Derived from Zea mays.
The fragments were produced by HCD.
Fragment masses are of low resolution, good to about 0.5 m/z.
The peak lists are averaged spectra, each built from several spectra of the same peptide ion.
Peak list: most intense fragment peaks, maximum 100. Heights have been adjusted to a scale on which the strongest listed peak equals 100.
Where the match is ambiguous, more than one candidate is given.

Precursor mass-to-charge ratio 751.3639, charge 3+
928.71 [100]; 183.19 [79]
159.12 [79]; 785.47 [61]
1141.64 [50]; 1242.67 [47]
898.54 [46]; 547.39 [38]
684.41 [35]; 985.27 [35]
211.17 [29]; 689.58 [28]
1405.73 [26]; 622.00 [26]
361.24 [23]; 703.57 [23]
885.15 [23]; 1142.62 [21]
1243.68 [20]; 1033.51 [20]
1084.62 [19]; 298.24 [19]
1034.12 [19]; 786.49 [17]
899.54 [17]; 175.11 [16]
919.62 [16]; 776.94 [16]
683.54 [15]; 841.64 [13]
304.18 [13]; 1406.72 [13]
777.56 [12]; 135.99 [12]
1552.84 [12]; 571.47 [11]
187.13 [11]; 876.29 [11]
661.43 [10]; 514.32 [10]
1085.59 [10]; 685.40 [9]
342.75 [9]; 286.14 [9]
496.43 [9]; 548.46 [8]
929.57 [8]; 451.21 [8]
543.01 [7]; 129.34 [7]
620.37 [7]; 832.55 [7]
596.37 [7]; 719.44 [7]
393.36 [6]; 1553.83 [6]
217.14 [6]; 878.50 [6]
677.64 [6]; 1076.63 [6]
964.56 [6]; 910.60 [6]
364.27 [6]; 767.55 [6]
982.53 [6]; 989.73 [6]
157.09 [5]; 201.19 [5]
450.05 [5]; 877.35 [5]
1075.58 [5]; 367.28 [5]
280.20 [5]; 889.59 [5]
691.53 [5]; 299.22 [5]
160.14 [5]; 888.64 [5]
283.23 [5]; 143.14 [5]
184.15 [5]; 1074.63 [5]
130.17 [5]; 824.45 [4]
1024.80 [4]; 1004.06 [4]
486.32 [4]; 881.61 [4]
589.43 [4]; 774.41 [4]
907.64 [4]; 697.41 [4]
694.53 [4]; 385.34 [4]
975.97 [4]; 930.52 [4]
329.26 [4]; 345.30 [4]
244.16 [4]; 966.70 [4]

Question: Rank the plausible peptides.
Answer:
1. SVPLSSEFYTGWLTHWGER, 99%

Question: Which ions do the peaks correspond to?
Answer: y15++ 928.71; immonium W 159.12; y6+ 785.47; y9+ 1141.64; y10+ 1242.67; y7+ 898.54; y4+ 547.39; y5+ 684.41; y16++ 985.27; y17+++ 689.58; y11+ 1405.73; y10++ 622.00; y3+ 361.24; y11++ 703.57; y14++ 885.15; y9+ isotope 1142.62; y10+ isotope 1243.68; y17++ 1033.51; y8+ 1084.62; y6+ isotope 786.49; y7+ isotope 899.54; y1+ 175.11; y15-H2O++ 919.62; y12++ 776.94; y13++ 841.64; y2+ 304.18; y11+ isotope 1406.72; y12+ 1552.84; y9++ or b6+ 571.47; b2+ 187.13; y8+ isotope 1085.59; y5+ isotope 685.40; y5++ 342.75; y2-H2O+ or b6++ 286.14; y4+ isotope 548.46; y8++ 543.01; y6++ 393.36; y12+ isotope 1553.83